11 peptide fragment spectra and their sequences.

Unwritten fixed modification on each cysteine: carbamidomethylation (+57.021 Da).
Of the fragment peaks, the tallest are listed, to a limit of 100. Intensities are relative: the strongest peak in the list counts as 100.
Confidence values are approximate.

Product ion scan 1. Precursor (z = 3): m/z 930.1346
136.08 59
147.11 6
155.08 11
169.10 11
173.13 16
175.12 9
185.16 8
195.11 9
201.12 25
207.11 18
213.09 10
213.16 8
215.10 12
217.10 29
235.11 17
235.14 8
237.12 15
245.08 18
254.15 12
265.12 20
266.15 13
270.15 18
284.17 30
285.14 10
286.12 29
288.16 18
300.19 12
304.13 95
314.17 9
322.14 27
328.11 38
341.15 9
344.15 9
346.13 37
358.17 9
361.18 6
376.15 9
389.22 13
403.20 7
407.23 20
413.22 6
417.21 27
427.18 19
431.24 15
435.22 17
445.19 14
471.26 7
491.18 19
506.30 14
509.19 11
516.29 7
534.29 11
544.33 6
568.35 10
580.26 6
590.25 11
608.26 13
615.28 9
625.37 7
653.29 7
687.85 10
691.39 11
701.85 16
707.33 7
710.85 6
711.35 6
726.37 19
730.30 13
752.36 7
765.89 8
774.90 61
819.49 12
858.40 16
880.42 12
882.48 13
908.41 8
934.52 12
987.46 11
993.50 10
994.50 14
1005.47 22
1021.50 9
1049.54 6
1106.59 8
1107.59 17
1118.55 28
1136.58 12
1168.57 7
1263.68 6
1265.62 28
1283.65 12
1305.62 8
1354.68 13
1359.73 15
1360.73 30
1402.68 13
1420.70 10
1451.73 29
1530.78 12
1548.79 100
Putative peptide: FSSLVVDETYVPPAFSDDKFIFHK
Probability: 0.99
Calculated monoisotopic mass: 2787.3796 Da | Precursor error: +0.9 ppm | Intensity explained: 65% | Bond coverage: 17 of 23 | From protein: Alpha-fetoprotein (AFP, P02771) | Species: Homo sapiens | Precursor neutral mass: 2787.382 Da
Peak annotations: immonium Y 136.08, y1 147.11, PA internal 169.10, SL-CO internal 173.13, LV-CO internal 185.16, PP internal 195.11, SL internal 201.12, a2 207.11, LV internal 213.16, VD internal 215.10, b2-H2O 217.10, b2 235.11, TY-CO internal 237.12, DE internal 245.08, TY internal 265.12, PPA internal 266.15, SSL-H2O internal 270.15, y2 284.17, FH internal 285.14, SSL internal 288.16, SLV internal 300.19, b3-H2O 304.13, VVD internal 314.17, b3 322.14, DET-H2O internal 328.11, VDE internal 344.15, DET internal 346.13, PAFS internal 403.20, a4 407.23, PPAF internal 413.22, b4-H2O 417.21, y3 431.24, b4 435.22, VDET internal 445.19, a5 506.30, DETY internal 509.19, b5-H2O 516.29, b5 534.29, y4 544.33, PPAFSD internal 615.28, y5 691.39, y12^2 726.37, y13-H2O^2 765.89, y13^2 774.90, y6 819.49, y7 934.52, y8 1049.54, y9 1136.58, y10 1283.65, y11 1354.68, y12 1451.73, y13-H2O 1530.78, y13 1548.79

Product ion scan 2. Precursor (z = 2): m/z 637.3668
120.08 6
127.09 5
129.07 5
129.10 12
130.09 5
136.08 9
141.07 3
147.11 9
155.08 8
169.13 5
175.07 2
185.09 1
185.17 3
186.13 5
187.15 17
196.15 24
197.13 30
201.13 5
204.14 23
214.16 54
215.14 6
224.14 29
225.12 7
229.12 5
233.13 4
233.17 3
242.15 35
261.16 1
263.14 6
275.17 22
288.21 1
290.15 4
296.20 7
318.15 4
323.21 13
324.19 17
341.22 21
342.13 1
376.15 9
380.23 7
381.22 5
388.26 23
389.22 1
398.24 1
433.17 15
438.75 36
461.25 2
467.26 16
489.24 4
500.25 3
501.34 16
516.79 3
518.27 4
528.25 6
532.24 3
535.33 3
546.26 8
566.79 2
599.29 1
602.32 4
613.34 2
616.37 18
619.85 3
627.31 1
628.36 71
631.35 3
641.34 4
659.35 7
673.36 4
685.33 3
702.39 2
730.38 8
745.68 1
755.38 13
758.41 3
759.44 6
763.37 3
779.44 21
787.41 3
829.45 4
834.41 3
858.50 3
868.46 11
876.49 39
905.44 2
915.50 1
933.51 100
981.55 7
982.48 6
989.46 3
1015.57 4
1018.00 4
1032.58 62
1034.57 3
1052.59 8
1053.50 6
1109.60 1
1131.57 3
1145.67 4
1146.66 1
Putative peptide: QLVGPYDILAGK
Probability: 0.99
Calculated monoisotopic mass: 1272.7078 Da | Precursor error: +8.8 ppm | Intensity explained: 76% | Bond coverage: 11 of 11 | From protein: Histone PARylation factor 1 (HPF1, Q9NWY4) | Species: Homo sapiens | Precursor neutral mass: 1272.719 Da
Peak annotations: GP-CO internal 127.09, AG internal 129.07, y1-H2O 129.10, y1-NH3 130.09, immonium Y 136.08, y1 147.11, GP internal 155.08, y2-H2O 186.13, DI-CO internal 201.13, y2 204.14, a2 214.16, b2-H2O 224.14, b2-NH3 225.12, DI internal 229.12, b2 242.15, y3 275.17, GPY internal 318.15, b3-H2O 323.21, b3-NH3 324.19, b3 341.22, PYD internal 376.15, b4-H2O 380.23, b4-NH3 381.22, y4 388.26, b4 398.24, GPYD internal 433.17, y8^2 438.75, y9^2 467.26, PYDI internal 489.24, y5 501.34, y10^2 516.79, PYDIL internal 602.32, y6 616.37, parent-H2O^2 628.36, b6-NH3 641.34, PYDILA internal 673.36, b7-H2O 755.38, y7 779.44, b8-H2O 868.46, y8 876.49, y9-H2O 915.50, y9 933.51, b9-H2O 981.55, y10 1032.58, b10-H2O 1052.59, b11-H2O 1109.60, y11 1145.67

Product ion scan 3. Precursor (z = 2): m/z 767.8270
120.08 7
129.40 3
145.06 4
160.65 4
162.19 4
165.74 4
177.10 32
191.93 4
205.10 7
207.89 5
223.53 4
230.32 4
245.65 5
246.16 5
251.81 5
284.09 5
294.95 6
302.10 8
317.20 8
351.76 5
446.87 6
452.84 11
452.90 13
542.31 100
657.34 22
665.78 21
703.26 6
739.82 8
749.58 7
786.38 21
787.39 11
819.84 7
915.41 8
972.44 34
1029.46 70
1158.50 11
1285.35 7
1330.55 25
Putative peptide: GFN[Deamidated]GEGGEEDPQAAR
Probability: 0.99
Calculated monoisotopic mass: 1533.6332 Da | Precursor error: +4.1 ppm | Intensity explained: 74% | Bond coverage: 10 of 14 | From protein: Guanine nucleotide-binding protein G(s) subunit alpha isoforms short (GNAS, P63092) | Species: Homo sapiens | Precursor neutral mass: 1533.639 Da
Peak annotations: immonium F 120.08, a2 177.10, b2 205.10, y2 246.16, N[Deamidated]GE-H2O internal 284.09, N[Deamidated]GE internal 302.10, y3 317.20, y5 542.31, y6 657.34, y13^2 665.78, y7 786.38, y8 915.41, y9 972.44, y10 1029.46, y11 1158.50, y13 1330.55

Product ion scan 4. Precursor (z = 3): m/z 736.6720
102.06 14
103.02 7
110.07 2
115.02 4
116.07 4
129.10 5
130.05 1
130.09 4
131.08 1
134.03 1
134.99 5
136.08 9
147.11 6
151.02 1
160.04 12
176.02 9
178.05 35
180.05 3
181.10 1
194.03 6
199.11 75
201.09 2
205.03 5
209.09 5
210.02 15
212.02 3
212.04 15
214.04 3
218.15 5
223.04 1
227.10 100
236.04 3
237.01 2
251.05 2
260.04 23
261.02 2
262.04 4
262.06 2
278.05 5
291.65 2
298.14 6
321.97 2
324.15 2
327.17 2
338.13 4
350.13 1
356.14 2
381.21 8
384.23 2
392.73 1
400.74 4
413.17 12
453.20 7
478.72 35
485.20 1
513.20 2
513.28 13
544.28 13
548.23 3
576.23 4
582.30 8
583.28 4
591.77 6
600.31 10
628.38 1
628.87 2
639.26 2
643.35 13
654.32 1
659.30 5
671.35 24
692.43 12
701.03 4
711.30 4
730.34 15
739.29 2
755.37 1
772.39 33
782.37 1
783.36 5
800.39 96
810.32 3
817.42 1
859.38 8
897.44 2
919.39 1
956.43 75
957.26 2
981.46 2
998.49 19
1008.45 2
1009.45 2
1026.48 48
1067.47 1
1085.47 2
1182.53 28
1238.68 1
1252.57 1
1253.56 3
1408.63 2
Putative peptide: RVAGESAEPEPEPEADYYAK
Probability: 0.99
Calculated monoisotopic mass: 2207.0019 Da | Precursor error: -3.5 ppm | Intensity explained: 76% | Bond coverage: 16 of 19 | From protein: Transforming growth factor beta-1 proprotein (TGFB1, P01137) | Species: Homo sapiens | Precursor neutral mass: 2206.994 Da
Peak annotations: immonium E 102.06, y1-H2O 129.10, y1-NH3 130.09, immonium Y 136.08, y1 147.11, EP-CO internal 199.11, AE internal 201.09, EP-H2O internal 209.09, y2 218.15, EP internal 227.10, b6-H2O^2 291.65, AEP internal 298.14, PEP internal 324.15, b7-H2O^2 327.17, EPE-H2O internal 338.13, ADY internal 350.13, EPE internal 356.14, y3 381.21, b4 384.23, PEAD internal 413.17, EPEP internal 453.20, y8^2 478.72, b5 513.28, y4 544.28, PEADY internal 576.23, b6-H2O 582.30, b6-NH3 583.28, y10^2 591.77, b6 600.31, PEPEAD internal 639.26, a7 643.35, b7-NH3 654.32, y5 659.30, b7 671.35, y6 730.34, PEADYY internal 739.29, a8 772.39, b8-NH3 783.36, b8 800.39, y7 859.38, b9 897.44, y8 956.43, a10 998.49, b10-NH3 1009.45, b10 1026.48, y9-H2O 1067.47, y9 1085.47, y10 1182.53, b12 1252.57, y12 1408.63

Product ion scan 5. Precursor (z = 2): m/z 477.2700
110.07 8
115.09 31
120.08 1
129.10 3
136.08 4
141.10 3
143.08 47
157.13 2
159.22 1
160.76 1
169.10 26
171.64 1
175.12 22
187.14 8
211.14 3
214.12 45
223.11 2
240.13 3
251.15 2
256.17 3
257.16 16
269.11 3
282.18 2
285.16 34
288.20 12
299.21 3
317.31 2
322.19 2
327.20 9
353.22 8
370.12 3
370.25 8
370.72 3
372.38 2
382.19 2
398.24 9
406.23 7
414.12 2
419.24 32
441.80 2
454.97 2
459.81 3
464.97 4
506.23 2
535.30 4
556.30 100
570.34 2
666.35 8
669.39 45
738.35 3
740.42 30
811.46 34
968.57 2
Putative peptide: AAAALHMLR
Probability: 0.99
Calculated monoisotopic mass: 952.5277 Da | Precursor error: -2.3 ppm | Intensity explained: 83% | Bond coverage: 7 of 8 | From protein: Ras and Rab interactor 1 (RIN1, Q13671) | Species: Homo sapiens | Precursor neutral mass: 952.525 Da
Peak annotations: immonium H 110.07, a2 115.09, b2 143.08, y1 175.12, b3 214.12, LH internal 251.15, AAL internal 256.17, a4 257.16, HM internal 269.11, b4 285.16, y2 288.20, ALH internal 322.19, AAAL internal 327.20, a5 370.25, y6^2 370.72, b5 398.24, y7^2 406.23, y3 419.24, b6 535.30, y4 556.30, b7 666.35, y5 669.39, y6 740.42, y7 811.46

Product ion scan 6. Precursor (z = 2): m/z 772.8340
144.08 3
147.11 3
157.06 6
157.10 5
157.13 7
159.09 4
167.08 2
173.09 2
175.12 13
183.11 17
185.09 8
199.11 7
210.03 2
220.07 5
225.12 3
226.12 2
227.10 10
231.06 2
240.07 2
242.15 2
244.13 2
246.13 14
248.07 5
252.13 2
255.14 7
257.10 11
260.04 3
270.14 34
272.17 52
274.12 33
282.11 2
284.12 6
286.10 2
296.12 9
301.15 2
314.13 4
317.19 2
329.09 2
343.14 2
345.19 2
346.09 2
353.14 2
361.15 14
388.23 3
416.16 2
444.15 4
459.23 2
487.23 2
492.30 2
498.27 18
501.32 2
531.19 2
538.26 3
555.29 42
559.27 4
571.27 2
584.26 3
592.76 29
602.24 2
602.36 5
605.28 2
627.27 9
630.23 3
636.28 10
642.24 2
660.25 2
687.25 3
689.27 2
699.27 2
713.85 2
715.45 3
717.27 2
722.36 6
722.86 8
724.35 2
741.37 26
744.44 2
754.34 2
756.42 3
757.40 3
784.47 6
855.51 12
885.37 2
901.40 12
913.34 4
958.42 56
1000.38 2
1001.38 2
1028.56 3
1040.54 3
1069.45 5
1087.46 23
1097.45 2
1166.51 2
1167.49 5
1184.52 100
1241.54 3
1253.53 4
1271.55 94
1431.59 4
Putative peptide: LCSPEGCWGPEPR
Probability: 0.99
Calculated monoisotopic mass: 1543.6548 Da | Precursor error: -0.9 ppm | Intensity explained: 74% | Bond coverage: 11 of 12 | From protein: Epidermal growth factor receptor (EGFR, P00533) | Species: Homo sapiens | Precursor neutral mass: 1543.653 Da
Peak annotations: SP-CO internal 157.10, immonium W 159.09, SP-H2O internal 167.08, y1 175.12, SP internal 185.09, PE-CO internal 199.11, CS-CO internal 220.07, PE internal 227.10, a2 246.13, CS internal 248.07, y2-NH3 255.14, y2 272.17, b2 274.12, PEG internal 284.12, SPE-H2O internal 296.12, SPE internal 314.13, b3-H2O 343.14, b3 361.15, PEGC internal 444.15, y4 498.27, y5-NH3 538.26, y5 555.29, y10^2 592.76, y11-H2O^2 627.27, PEGCW internal 630.23, y11^2 636.28, PEGCWG internal 687.25, y6 741.37, y7 901.40, y8 958.42, y9-H2O 1069.45, y9 1087.46, y10-H2O 1166.51, y10-NH3 1167.49, y10 1184.52, y11-H2O 1253.53, y11 1271.55, y12 1431.59

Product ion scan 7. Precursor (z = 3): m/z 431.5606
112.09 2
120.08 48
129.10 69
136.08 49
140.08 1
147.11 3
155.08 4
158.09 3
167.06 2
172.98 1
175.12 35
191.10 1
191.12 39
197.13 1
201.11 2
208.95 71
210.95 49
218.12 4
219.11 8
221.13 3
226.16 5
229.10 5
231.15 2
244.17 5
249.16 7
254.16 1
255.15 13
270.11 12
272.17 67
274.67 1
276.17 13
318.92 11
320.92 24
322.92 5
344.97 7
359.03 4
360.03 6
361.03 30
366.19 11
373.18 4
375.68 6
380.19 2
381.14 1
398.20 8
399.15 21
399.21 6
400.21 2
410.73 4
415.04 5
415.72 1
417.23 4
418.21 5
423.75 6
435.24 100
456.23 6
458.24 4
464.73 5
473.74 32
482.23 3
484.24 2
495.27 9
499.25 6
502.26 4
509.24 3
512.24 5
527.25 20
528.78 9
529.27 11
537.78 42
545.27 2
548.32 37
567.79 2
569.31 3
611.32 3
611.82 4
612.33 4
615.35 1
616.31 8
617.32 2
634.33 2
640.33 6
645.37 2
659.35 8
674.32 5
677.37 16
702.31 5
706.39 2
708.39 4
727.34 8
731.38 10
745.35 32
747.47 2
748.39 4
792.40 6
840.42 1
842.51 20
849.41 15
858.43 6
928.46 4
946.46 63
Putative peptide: AFKPGDEIYPR
Probability: 0.99
Calculated monoisotopic mass: 1291.6561 Da | Precursor error: +3.0 ppm | Intensity explained: 61% | Bond coverage: 10 of 10 | From protein: Aldo-keto reductase family 1 member D1 (AKR1D1, P51857) | Species: Homo sapiens | Precursor neutral mass: 1291.660 Da
Peak annotations: immonium R-NH3 112.09, immonium F 120.08, immonium Y 136.08, PG internal 155.08, y1-NH3 158.09, y1 175.12, a2 191.12, y3^2 218.12, b2 219.11, KP internal 226.16, y2-H2O 254.16, y2-NH3 255.15, PGD internal 270.11, y2 272.17, y4^2 274.67, FK internal 276.17, b7^2 373.18, KPGD internal 398.20, PGDE internal 399.15, y3-H2O 417.23, y3-NH3 418.21, y3 435.24, y8-H2O^2 464.73, y8^2 473.74, PGDEI internal 512.24, y9-H2O^2 528.78, y9-NH3^2 529.27, y9^2 537.78, y4 548.32, y10^2 611.32, y10^2 M+1 611.82, b6 616.31, y5-H2O 659.35, y5 677.37, b7-H2O 727.34, b7 745.35, y6 792.40, b8-H2O 840.42, y7 849.41, y8-H2O 928.46, y8 946.46

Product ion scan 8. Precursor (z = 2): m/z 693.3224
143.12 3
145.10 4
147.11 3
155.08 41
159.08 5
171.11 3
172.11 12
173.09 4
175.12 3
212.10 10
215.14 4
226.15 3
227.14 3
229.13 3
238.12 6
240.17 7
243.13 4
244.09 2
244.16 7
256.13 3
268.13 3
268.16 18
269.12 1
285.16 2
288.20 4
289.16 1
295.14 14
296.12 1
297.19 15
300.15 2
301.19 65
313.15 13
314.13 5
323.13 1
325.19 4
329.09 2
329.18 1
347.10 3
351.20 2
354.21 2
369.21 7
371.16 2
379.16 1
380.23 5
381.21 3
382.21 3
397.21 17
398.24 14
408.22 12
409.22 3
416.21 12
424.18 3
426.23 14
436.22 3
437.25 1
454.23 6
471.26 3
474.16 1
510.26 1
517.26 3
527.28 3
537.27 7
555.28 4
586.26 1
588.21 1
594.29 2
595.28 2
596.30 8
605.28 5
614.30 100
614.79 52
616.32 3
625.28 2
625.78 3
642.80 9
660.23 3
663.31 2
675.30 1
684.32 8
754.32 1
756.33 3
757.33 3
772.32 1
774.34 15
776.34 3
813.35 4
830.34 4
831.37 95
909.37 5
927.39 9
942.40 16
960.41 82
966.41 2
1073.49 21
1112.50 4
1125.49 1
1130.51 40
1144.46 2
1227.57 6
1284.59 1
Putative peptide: TGPGLEGCPTN[Deamidated]GPK
Probability: 0.99
Calculated monoisotopic mass: 1384.6293 Da | Precursor error: +0.7 ppm | Intensity explained: 67% | Bond coverage: 13 of 13 | From protein: Epidermal growth factor receptor (EGFR, P00533) | Species: Homo sapiens | Precursor neutral mass: 1384.630 Da
Peak annotations: GL-CO internal 143.12, y1 147.11, GP internal 155.08, b2 159.08, GL internal 171.11, GPG internal 212.10, LE-CO internal 215.14, y2-H2O 226.15, y2-NH3 227.14, b3-H2O 238.12, LE internal 243.13, y2 244.16, b3 256.13, PGL internal 268.16, a4 285.16, b4-H2O 295.14, GLE internal 300.15, y3 301.19, b4 313.15, PTN[Deamidated] internal 314.13, GPGL internal 325.19, EGC-H2O internal 329.09, EGC internal 347.10, PTN[Deamidated]G internal 371.16, PGLE internal 397.21, b5-H2O 408.22, y4 416.21, b5 426.23, PGLEG internal 454.23, CPTN[Deamidated] internal 474.16, y5 517.26, a6 527.28, b6-H2O 537.27, b6 555.28, b7-H2O 594.29, y6-H2O 596.30, y12-H2O^2 605.28, y13^2 642.80, parent-H2O^2 684.32, b8-H2O 754.32, y7-H2O 756.33, b8 772.32, y7 774.34, y8-H2O 813.35, y8 831.37, y9-H2O 942.40, y9 960.41, y10 1073.49, y11-H2O 1112.50, y11 1130.51, y12 1227.57, y13 1284.59

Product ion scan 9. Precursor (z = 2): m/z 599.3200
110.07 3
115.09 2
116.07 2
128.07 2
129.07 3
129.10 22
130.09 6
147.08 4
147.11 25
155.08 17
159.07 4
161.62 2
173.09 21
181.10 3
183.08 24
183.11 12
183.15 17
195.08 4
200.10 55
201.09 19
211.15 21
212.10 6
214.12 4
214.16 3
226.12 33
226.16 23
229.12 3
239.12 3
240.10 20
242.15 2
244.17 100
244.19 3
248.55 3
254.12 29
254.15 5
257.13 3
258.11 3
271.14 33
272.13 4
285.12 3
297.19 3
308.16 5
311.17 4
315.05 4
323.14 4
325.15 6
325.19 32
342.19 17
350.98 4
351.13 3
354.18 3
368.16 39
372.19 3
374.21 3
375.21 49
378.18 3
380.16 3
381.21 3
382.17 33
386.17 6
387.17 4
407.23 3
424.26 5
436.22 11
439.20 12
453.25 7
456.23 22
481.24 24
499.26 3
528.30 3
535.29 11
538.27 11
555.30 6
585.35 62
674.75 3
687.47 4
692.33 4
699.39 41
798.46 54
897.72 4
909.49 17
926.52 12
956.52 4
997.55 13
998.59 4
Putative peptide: EAAQVNPIMPK
Probability: 0.99
Calculated monoisotopic mass: 1196.6223 Da | Precursor error: +2.6 ppm | Intensity explained: 71% | Bond coverage: 8 of 10 | Precursor neutral mass: 1196.625 Da
Peak annotations: y1-H2O 129.10, y1-NH3 130.09, y1 147.11, a2 173.09, b2-H2O 183.08, PI-CO internal 183.15, AQ internal 200.10, b2 201.09, PI internal 211.15, NP internal 212.10, VN internal 214.12, y2-H2O 226.16, y2 244.17, b3-H2O 254.12, AAQ internal 271.14, b3 272.13, VNP internal 311.17, NPI internal 325.19, PIM internal 342.19, y3 375.21, b4-H2O 382.17, VNPI internal 424.26, NPIM internal 456.23, b5-H2O 481.24, b5 499.26, y5 585.35, y6 699.39, y7 798.46, y8-NH3 909.49, y8 926.52, y9 997.55

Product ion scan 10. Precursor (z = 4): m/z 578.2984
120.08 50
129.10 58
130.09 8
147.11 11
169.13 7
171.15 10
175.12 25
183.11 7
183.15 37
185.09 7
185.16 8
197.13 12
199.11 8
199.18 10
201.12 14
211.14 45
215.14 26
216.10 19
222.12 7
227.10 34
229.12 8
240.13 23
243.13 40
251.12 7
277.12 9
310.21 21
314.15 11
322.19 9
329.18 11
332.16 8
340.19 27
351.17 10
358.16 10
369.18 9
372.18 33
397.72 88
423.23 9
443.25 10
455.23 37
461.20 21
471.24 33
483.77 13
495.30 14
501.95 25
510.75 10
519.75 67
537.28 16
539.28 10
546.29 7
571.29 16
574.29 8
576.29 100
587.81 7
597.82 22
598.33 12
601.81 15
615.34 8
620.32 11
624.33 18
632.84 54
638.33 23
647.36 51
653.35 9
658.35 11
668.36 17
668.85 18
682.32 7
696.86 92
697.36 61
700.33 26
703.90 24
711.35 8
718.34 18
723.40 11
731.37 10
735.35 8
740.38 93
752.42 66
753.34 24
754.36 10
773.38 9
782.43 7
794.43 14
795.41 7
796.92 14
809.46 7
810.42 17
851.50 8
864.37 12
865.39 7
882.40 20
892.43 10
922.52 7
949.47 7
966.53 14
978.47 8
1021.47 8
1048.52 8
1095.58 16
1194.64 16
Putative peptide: EKPSFELSGALLEDTNTFRGV
Probability: 0.90
Calculated monoisotopic mass: 2309.1539 Da | Precursor error: +4.6 ppm | Intensity explained: 38% | Bond coverage: 9 of 20 | From protein: Smad nuclear-interacting protein 1 (SNIP1, Q8TAD8) | Species: Homo sapiens | Precursor neutral mass: 2309.164 Da
Peak annotations: immonium F 120.08, SGA internal 216.10, b2-H2O 240.13, b6-NH3^2 351.17, y7^2 397.72, y8^2 455.23, y9-H2O^2 510.75, y9^2 519.75, b5-H2O 571.29, y10^2 576.29, y11^2 632.84, y12^2 668.36, y12^2 M+1 668.85, y13^2 696.86, b6-H2O 700.33, b6 718.34, y14-H2O^2 731.37, y14^2 740.38, y7 794.43, y15^2 796.92, y8-NH3 892.43, y9-NH3 1021.47

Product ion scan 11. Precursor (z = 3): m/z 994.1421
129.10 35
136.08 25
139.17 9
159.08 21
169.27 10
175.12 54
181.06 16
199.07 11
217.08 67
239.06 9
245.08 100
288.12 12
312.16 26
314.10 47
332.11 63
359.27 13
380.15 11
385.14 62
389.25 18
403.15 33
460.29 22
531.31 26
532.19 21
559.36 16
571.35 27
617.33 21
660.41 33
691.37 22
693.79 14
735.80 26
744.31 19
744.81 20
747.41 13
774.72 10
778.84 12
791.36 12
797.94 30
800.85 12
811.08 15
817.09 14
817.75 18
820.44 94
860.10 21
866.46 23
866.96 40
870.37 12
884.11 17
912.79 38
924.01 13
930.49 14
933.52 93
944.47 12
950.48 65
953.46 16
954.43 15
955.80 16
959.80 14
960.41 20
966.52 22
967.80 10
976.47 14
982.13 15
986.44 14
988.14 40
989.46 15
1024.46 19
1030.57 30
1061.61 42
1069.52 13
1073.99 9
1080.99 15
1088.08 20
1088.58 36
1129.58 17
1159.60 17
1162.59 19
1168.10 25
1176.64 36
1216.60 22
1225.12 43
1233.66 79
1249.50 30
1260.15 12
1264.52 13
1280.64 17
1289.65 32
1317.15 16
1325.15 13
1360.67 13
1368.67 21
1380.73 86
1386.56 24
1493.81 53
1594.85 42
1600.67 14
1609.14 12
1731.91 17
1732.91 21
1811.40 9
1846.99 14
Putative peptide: DESAENCDKSLHTLFGDKLCTVATLR
Probability: 0.99
Calculated monoisotopic mass: 2979.4066 Da | Precursor error: -0.7 ppm | Intensity explained: 73% | Bond coverage: 23 of 25 | From protein: Albumin (ALB, P02768) | Species: Homo sapiens | Precursor neutral mass: 2979.404 Da
Peak annotations: SA internal 159.08, y1 175.12, a2 217.08, b2 245.08, ESA internal 288.12, b3-H2O 314.10, b3 332.11, b4-H2O 385.14, y3 389.25, b4 403.15, y4 460.29, y9^2 531.31, b5 532.19, y5 559.36, y11^2 617.33, y6 660.41, b12^2 693.79, b13-NH3^2 735.80, b13^2 744.31, b13^2 M+1 744.81, y13^2 747.41, y14^2 797.94, b14^2 800.85, y7 820.44, y15^2 866.46, y15^2 M+1 866.96, y24^3 912.79, y8 933.52, y25^3 955.80, b17^2 960.41, y17^2 966.52, parent-H2O^3 988.14, b18^2 1024.46, y18^2 1030.57, y9 1061.61, b19^2 1080.99, y19^2 1088.08, y19^2 M+1 1088.58, y10-NH3 1159.60, y20^2 1168.10, y10 1176.64, y21-NH3^2 1216.60, y21^2 1225.12, y11 1233.66, b11 1249.50, y22-H2O^2 1280.64, y22^2 1289.65, y23^2 1325.15, y24^2 1368.67, y12 1380.73, b12 1386.56, y13 1493.81, y14 1594.85, b14 1600.67, y15 1731.91, y15 M+1 1732.91

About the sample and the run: The sample was sourced from Homo sapiens. Fragmentation was carried out by HCD.